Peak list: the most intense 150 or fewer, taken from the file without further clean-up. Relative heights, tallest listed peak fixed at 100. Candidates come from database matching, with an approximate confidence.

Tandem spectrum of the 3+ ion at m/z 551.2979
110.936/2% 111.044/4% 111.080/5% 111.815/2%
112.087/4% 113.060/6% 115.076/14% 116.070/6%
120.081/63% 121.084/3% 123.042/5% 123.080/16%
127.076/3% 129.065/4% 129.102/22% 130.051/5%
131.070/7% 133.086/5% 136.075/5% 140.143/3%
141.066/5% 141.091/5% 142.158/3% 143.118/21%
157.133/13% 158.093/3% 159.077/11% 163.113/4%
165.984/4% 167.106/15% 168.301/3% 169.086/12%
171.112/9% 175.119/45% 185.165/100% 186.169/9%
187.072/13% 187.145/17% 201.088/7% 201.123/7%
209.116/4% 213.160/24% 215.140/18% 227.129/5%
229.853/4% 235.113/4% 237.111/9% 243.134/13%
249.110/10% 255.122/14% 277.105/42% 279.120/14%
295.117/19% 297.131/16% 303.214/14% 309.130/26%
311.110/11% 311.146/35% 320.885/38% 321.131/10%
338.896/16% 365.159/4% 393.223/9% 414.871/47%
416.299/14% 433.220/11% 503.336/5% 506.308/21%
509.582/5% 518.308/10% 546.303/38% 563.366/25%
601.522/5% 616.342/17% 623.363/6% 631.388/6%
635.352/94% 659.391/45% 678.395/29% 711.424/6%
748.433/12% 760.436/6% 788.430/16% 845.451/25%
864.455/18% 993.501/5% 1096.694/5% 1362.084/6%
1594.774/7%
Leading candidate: FREILEGEDFLKR [high, 99%]
Modified residues: none | Chemical formula: C75H118N20O22 | Matched intensity: 29% | Bonds covered: 10 of 12 | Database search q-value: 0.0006 | From protein: Carbamoyl phosphate synthase large chain (carB, Q31QC6) | Location: 465-477 | Measured neutral mass: 1650.872 Da | Order not shown by the fragments: F1-E3
Annotated peaks:
  120.081 imm(F)
  175.119 y1
  659.391 b5
  546.303 b4
  678.395 y5
  845.451 b7
  563.366 y4
  864.455 y7
  788.430 b6
  303.214 y2
  416.299 y3
  433.220 b3
  518.308 a4
  631.388 a5
  760.436 a6
  993.501 y8
  112.087 imm(R-NH3)
  158.093 y1-NH3
  121.084 imm(F) 13C

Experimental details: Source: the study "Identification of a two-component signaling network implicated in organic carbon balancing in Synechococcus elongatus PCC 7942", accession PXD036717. Sample source (organism): Synechococcus elongatus PCC 7942 = FACHB-805. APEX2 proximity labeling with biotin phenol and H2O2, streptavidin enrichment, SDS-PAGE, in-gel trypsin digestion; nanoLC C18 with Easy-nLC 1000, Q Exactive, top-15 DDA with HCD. Experimental condition: strain: PCC 7942; material: cells; genotype: sucrose export strain (CscB-SPS); extract: streptavidin-enriched biotinylated proteins; comparison: RpaA-APEX2 bait versus parent strain without fusion. Proteins were cut into peptides with trypsin. Which instrument? Q Exactive. Note that fragments of known charge are reported as if singly charged.